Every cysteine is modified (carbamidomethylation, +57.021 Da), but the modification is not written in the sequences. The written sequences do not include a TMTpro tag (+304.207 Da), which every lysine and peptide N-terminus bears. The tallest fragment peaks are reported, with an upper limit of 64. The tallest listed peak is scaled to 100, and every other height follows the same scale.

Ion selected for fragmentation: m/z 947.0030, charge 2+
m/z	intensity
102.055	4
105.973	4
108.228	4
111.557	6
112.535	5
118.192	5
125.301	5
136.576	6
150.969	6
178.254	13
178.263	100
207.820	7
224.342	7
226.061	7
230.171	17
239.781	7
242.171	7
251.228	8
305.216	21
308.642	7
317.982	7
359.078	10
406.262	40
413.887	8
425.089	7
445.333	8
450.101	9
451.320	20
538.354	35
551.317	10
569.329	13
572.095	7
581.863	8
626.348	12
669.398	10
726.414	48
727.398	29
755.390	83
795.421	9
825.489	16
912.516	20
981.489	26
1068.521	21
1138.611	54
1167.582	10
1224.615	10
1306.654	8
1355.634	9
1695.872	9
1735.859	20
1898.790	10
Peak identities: y1 +K = 451.32; y2 +S = 538.35; y3 +M = 669.40; y4 +G = 726.41; y5 +V = 825.49; y6 +S = 912.52; y8 +PE = 1138.61; b1 +T = 406.26; b2 +Y = 569.33; b3 +G = 626.35; b4 +E = 755.39; b6 +PE = 981.49; b7 +S = 1068.52; b8 +V = 1167.58; b9 +G = 1224.62; b10 +M = 1355.63; y10-H2O = 1306.65; b2-H2O = 551.32; a4 = 727.40; E immonium = 102.06; intact tag = 305.22
Best hit: TYGEPESVGMSK [confident, 99%]
Modifications: only the fixed ones
Chemical formula: C70[13C]14H135N15[15N]4O27S
Calculated mass: 1891.9847 Da
Precursor error: +3.6 ppm
Intensity explained: 60%
Bond coverage: 10 of 11
Protein match: Emerin (Emd, O08579)
Species: Mus musculus
Stretches of unproven order: P5-E6

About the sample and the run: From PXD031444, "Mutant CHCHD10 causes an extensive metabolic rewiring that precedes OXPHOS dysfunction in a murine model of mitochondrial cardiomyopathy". The sample derives from Mus musculus. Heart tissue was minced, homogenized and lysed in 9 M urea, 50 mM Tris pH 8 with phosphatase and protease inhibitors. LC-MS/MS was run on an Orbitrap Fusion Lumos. Conditions of this sample: material: heart. The protease used was trypsin. Mass spectrometer Orbitrap Fusion Lumos, fragmentation HCD.